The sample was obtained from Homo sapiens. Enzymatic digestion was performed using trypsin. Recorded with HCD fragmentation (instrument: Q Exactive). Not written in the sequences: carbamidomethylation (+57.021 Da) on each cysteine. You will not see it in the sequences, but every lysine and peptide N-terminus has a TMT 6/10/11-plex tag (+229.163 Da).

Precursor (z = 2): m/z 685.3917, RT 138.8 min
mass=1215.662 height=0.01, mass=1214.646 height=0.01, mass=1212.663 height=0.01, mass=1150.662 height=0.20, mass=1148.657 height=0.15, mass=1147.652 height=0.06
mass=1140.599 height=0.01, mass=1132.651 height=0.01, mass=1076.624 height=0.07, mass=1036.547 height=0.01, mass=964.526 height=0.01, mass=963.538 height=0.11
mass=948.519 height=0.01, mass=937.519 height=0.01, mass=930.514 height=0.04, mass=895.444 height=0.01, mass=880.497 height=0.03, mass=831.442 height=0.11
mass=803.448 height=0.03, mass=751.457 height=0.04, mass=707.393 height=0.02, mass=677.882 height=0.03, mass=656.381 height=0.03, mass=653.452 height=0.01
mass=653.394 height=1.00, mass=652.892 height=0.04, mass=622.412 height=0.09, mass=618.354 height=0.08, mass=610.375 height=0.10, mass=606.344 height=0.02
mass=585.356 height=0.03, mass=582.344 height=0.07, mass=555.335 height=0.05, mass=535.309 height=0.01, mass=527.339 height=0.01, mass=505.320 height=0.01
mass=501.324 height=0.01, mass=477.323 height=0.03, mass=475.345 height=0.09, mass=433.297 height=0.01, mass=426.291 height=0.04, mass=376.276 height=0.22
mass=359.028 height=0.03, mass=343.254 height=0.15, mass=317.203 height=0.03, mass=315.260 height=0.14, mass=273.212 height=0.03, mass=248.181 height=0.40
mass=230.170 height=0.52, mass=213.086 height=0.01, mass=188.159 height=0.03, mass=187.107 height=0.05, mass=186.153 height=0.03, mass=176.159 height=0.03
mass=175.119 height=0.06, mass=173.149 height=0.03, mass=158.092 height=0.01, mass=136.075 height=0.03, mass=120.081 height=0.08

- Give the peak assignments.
  F immonium (120.081), whole tag (230.170), a1 (315.260), b1 (343.254), y1 (376.276), b2-CH4SO (426.291), y2 (475.345), b3-CH4SO (555.335), y3 (622.412), p-CH4SO 2+ (653.394), y4 (751.457), b5-CH4SO (831.442), y5 (880.497), b5 (895.444), b6-CH4SO (930.514), y6-CH4SO (963.538)

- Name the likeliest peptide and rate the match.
  LM[+15.9949]EEFVK
Posterior probability: 0.99

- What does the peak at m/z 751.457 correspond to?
  Assignment for m/z 751.457: y4, i.e. the last 4 residues (EFVK), charge 1+.

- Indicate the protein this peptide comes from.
  LIM and cysteine-rich domains protein 1 (LMCD1, Q9NZU5), residues 181 to 187.

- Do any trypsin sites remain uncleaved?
  No missed cleavages.

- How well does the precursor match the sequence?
  The m/z calculates to 685.3937, so the error is -2.9 ppm.